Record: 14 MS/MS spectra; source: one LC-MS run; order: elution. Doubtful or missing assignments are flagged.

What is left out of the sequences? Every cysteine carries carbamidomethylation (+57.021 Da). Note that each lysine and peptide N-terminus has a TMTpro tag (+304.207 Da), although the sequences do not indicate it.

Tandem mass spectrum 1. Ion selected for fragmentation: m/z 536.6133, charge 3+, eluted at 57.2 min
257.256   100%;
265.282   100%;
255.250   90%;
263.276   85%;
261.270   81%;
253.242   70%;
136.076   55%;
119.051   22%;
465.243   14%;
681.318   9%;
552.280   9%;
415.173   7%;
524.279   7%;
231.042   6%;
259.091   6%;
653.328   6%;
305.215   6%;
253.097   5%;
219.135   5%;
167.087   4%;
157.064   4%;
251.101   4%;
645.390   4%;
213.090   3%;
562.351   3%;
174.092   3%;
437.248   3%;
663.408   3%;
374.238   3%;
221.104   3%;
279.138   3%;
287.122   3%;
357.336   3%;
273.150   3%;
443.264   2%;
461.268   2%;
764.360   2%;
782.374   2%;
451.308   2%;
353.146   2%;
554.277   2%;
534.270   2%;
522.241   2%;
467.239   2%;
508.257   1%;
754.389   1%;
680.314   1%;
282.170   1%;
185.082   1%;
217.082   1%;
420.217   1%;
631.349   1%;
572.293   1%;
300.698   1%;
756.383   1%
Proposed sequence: CSETYET[Dehydrated]K, 35% / CSETYE[Dehydrated]TK, 15%
Interpreted peaks, assuming the first:
imm(Y)	136.076
cleaved tag	305.215
a1	437.248
b1	465.243
a2	524.279
b2-H2O	534.270
b2	552.280
y7++	572.293
y3-H2O	645.390
a3	653.328
y3	663.408
b3	681.318
b4-H2O	764.360
b4	782.374

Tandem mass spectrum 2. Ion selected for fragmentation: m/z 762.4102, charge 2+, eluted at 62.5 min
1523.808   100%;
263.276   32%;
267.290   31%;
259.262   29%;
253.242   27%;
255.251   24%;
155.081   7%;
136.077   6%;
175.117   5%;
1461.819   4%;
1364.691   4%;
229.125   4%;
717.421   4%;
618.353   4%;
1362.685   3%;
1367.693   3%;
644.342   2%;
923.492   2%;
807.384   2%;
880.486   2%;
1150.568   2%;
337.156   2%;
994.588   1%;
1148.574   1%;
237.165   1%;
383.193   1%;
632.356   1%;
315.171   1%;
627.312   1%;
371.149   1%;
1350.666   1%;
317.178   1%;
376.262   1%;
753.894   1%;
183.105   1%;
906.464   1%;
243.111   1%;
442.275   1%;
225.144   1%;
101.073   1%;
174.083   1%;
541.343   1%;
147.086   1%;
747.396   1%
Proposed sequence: AGGQVYPGEVSR, 85%
Calculated mass: 1522.8064 Da
Share of listed intensity explained: 40%
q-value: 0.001
Peptide ends: one end was not made by the enzyme
Interpreted peaks:
imm(Y)	136.077
y1	175.117
b4	618.353
y6-NH3	627.312
y6	644.342
b5	717.421
parent-NH3++	753.894
y7	807.384
b6	880.486
y8	906.464
y11	1148.574
parent	1523.808

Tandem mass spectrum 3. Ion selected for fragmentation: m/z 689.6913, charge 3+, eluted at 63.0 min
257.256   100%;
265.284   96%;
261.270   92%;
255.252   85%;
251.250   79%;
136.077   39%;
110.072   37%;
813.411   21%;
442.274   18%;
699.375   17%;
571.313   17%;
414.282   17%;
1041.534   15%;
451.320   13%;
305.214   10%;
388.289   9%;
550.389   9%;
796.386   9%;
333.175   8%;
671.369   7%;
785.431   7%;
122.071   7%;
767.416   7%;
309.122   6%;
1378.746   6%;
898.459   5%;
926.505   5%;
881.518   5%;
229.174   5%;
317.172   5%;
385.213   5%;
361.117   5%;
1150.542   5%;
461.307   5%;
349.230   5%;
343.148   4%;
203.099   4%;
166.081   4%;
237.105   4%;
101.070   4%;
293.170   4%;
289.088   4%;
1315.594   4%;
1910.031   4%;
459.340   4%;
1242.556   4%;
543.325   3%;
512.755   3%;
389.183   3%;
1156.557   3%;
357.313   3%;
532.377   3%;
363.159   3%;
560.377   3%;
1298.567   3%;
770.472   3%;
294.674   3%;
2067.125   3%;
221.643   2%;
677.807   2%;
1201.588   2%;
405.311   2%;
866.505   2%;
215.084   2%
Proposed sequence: unidentified

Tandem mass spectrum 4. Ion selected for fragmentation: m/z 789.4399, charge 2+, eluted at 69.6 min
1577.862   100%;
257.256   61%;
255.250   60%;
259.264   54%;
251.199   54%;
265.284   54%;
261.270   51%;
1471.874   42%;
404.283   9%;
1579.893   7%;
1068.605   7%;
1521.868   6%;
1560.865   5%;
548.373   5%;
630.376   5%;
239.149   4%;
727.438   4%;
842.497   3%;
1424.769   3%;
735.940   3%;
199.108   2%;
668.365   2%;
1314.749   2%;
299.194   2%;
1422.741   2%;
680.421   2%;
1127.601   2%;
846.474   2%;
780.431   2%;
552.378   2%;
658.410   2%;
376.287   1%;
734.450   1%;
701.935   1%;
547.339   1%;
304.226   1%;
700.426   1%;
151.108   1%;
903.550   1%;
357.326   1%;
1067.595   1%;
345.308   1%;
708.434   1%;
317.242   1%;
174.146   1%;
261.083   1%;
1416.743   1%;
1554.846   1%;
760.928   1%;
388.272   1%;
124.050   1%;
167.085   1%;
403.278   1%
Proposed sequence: unidentified

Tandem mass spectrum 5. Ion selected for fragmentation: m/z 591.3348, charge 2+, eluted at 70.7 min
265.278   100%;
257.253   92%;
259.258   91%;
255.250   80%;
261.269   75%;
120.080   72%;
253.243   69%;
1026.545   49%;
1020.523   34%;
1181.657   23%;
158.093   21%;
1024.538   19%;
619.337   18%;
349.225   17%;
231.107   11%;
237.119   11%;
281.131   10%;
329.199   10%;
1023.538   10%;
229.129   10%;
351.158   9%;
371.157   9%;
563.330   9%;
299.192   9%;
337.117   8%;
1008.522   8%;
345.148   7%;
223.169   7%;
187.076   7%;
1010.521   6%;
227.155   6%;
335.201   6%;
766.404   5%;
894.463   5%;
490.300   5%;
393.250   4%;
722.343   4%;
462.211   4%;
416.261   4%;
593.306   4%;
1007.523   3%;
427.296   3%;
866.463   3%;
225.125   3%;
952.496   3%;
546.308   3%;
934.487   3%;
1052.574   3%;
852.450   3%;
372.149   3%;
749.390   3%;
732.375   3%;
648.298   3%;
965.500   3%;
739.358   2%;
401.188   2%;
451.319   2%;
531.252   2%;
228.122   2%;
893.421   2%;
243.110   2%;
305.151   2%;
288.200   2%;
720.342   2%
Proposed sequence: QGEFQLR, 80%
Interpreted peaks:
imm(F)	120.080
y1-NH3	158.093
y2	288.200
y3	416.261
y4-NH3	546.308
y4	563.330
b3	619.337
y6	749.390
b4	766.404
a5	866.463
b5	894.463
parent	1181.657

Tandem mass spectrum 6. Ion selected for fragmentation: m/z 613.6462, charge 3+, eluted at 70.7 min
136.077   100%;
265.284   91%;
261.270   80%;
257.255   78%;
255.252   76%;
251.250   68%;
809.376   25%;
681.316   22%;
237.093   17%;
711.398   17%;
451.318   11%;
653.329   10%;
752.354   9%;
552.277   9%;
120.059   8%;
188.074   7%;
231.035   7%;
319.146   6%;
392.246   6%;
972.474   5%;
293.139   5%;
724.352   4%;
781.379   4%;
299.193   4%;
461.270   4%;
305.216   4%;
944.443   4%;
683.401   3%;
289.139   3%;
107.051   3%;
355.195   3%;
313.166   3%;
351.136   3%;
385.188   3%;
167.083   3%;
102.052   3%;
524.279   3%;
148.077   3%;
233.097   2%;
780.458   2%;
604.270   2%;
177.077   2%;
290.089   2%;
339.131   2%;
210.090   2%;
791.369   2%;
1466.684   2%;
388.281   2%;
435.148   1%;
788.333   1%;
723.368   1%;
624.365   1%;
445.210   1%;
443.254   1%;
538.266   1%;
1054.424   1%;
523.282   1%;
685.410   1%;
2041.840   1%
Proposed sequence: SCEAGYSPS[Dehydrated]YK, 75% / SCEAGYS[Dehydrated]PSYK, 10%
Interpreted peaks, assuming the first:
imm(Y)	136.077
cleaved tag	305.216
b1	392.246
y1	451.318
a2	524.279
b2	552.277
a3	653.329
b3	681.316
y3	683.401
y10++	724.352
b4	752.354
y4	780.458
a5	781.379
b5-H2O	791.369
b5	809.376

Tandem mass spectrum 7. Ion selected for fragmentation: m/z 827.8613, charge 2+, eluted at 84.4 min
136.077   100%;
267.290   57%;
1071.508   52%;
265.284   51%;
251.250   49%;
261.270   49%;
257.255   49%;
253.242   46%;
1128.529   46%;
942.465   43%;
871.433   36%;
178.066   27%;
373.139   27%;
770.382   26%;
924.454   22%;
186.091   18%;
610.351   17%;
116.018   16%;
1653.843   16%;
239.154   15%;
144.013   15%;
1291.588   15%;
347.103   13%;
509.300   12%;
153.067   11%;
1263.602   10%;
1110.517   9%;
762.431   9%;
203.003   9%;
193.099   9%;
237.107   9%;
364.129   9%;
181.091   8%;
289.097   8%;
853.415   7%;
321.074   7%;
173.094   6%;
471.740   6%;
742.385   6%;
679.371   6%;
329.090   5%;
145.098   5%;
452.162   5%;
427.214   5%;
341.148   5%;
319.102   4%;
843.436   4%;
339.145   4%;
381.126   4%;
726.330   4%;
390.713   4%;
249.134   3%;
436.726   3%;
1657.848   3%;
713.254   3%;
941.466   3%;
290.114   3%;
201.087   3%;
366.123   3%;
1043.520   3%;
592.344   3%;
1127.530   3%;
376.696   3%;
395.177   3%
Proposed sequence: GFTCTAEGYCQG, 99%
Calculated mass: 1653.7088 Da
Share of listed intensity explained: 43%
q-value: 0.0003
Peptide ends: one end was not made by the enzyme
Interpreted peaks:
imm(Y)	136.077
y3-NH3	347.103
y3	364.129
int. YCQ	452.162
b2	509.300
b3-H2O	592.344
b3	610.351
y6	713.254
a4	742.385
b4	770.382
a5	843.436
b5-H2O	853.415
b5	871.433
b6-H2O	924.454
b6	942.465
a7	1043.520
b7	1071.508
b8-H2O	1110.517
b8	1128.529
a9	1263.602
b9	1291.588

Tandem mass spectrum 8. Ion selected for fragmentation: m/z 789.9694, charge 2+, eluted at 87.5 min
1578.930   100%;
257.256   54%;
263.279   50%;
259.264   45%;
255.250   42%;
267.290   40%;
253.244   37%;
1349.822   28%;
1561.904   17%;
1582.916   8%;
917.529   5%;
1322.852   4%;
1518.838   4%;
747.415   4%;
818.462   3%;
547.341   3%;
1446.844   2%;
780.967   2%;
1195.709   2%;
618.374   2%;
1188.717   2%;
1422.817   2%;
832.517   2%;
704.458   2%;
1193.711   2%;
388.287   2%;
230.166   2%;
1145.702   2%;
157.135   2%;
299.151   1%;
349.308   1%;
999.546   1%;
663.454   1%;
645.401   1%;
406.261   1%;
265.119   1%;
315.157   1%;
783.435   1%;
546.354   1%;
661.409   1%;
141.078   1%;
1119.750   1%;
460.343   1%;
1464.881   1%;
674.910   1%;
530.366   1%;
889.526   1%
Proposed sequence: ELAEAVKPN, 85%
Calculated mass: 1577.9274 Da
Share of listed intensity explained: 31%
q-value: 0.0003
Peptide ends: one end was not made by the enzyme
Interpreted peaks:
a1	406.261
b2	547.341
b3	618.374
y3-NH3	645.401
b4	747.415
parent-H2O++	780.967
b5	818.462
y5	832.517
a6	889.526
b6	917.529
y8	1145.702
b7	1349.822
parent	1578.930

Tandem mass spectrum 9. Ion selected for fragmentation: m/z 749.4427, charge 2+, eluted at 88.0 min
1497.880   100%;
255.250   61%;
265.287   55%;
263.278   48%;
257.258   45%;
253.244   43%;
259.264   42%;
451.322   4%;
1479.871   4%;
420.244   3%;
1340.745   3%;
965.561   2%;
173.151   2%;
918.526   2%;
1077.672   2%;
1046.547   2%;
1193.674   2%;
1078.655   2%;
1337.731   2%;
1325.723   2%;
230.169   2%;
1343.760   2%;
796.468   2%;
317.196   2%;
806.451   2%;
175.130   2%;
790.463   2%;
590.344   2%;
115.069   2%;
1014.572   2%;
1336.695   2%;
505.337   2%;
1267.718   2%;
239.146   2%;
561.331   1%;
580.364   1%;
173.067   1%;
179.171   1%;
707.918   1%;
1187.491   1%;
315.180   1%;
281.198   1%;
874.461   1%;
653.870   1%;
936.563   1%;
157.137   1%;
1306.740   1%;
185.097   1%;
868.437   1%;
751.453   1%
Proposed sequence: DIGLTNEK, 40% / DLGNTLEK, 15%
Interpreted peaks, assuming the first:
b1	420.244
y1	451.322
a2	505.337
y2	580.364
b3	590.344
b6	918.526
y6	965.561
y7	1078.655
parent	1497.880

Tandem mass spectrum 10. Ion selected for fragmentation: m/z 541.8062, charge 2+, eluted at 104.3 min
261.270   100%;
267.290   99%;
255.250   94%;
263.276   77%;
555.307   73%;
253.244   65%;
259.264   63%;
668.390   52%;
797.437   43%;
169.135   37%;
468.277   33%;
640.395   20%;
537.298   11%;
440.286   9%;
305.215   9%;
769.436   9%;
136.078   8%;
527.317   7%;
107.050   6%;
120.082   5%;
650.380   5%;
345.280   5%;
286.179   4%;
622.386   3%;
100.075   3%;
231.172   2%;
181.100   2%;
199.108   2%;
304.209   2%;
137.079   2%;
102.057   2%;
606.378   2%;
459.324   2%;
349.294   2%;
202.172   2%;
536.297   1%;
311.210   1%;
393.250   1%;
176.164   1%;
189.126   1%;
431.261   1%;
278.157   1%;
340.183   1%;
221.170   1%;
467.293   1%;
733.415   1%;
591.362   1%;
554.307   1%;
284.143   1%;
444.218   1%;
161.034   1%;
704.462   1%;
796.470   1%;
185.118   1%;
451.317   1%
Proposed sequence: YSLEPVA, 90%
Calculated mass: 1081.5980 Da
Share of listed intensity explained: 32%
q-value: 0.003
Peptide ends: one end was not made by the enzyme
Interpreted peaks:
imm(Y)	136.078
y2	189.126
y3	286.179
cleaved tag	305.215
a1	440.286
b1	468.277
a2	527.317
b2-H2O	537.298
b2	555.307
a3	640.395
b3-H2O	650.380
b3	668.390
a4	769.436
b4	797.437

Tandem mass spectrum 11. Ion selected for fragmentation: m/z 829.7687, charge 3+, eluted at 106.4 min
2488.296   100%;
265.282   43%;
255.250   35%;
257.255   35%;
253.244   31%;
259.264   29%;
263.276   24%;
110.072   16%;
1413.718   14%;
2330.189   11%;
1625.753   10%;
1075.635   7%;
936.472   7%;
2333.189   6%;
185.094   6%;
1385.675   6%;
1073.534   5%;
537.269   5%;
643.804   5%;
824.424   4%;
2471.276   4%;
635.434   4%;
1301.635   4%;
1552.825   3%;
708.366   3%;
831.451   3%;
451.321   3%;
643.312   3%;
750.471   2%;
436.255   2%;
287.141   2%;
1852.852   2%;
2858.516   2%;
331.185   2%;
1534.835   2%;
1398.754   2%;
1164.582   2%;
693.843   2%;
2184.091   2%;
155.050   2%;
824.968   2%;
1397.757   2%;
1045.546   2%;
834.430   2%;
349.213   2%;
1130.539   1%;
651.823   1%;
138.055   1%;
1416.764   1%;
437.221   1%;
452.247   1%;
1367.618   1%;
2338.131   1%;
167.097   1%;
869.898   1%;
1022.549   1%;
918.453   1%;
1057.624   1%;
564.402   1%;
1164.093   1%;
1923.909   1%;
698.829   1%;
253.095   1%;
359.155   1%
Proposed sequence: MNGTLDHP[Oxidation]DQ[Ammonia-loss]PDLDAIK, 35%
Interpreted peaks:
imm(H)	110.072
b1	436.255
y1	451.321
b7++	537.269
y2	564.402
y3	635.434
b4	708.366
y4	750.471
b6-H2O	918.453
b6	936.472
a7	1045.546
y7-H2O	1057.624
b7	1073.534
y7	1075.635
b9	1301.635
b14	1852.852
b15	1923.909

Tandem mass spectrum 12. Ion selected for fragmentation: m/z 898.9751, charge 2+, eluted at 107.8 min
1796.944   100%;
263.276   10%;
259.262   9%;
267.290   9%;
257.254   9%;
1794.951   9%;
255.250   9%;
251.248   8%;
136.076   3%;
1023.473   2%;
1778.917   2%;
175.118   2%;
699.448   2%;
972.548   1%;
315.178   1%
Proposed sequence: NAGYDSADLVAQLR, 60%
Interpreted peaks:
imm(Y)	136.076
y1	175.118
y6	699.448
y9	972.548
parent	1796.944

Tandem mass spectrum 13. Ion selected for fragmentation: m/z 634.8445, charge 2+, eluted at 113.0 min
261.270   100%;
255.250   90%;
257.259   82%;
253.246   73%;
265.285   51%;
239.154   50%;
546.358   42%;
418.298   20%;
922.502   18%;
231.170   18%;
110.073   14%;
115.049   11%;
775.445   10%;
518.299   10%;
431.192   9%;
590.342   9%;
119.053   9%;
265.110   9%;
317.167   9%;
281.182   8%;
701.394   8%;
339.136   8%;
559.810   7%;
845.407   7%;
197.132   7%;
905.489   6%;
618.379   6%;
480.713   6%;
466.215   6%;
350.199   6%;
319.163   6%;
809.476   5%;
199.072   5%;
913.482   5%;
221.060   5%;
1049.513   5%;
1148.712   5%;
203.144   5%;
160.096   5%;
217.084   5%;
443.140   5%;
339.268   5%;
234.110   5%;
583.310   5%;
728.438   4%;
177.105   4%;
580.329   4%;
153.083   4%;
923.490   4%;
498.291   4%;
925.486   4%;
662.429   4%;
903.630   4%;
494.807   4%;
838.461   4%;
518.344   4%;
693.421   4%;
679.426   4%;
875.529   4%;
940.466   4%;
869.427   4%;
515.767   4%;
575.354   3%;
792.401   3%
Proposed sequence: IQFNDLQS, 55%
Interpreted peaks:
y2-NH3	217.084
y2	234.110
b1	418.298
b2	546.358
b3	693.421
b5	922.502

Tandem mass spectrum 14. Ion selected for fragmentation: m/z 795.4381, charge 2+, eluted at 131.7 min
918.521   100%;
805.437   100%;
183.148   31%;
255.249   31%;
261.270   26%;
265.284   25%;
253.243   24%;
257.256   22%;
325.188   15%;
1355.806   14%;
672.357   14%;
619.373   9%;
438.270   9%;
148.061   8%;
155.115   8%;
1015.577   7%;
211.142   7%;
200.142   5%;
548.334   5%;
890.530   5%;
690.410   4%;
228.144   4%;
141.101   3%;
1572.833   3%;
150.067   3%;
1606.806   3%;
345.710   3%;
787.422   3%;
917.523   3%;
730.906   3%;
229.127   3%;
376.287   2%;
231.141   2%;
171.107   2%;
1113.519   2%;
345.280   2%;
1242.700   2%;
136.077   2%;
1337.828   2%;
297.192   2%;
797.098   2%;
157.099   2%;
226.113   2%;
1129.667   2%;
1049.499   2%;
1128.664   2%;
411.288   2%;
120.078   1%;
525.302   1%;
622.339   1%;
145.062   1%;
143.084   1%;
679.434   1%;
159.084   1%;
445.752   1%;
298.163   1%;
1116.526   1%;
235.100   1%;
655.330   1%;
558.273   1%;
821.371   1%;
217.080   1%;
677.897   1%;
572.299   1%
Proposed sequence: VGSAADIPINISE, 99%
Calculated mass: 1588.8633 Da
Share of listed intensity explained: 60%
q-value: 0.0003
Peptide ends: one end was not made by the enzyme
Interpreted peaks:
int. GS	145.062
y1	148.061
int. IP-CO	183.148
int. IP	211.142
y2-H2O	217.080
int. PIN	325.188
a1	376.287
int. IPIN	438.270
int. PINIS	525.302
b3	548.334
y5-NH3	558.273
b4	619.373
y6-NH3	655.330
y6	672.357
b5	690.410
b6-H2O	787.422
b6	805.437
a7	890.530
b7	918.521
b8	1015.577
b9	1128.664
b9 iso1	1129.667
b10	1242.700

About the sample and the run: The sample derives from Cricetulus griseus. Sample details: run type: fraction series; strain: CHO-K1 GS; material: cells; extract: tryptic peptides, high pH reversed-phase fraction; fraction: fraction 2. The peptides result from digestion with trypsin. Acquisition was done on timsTOF Pro.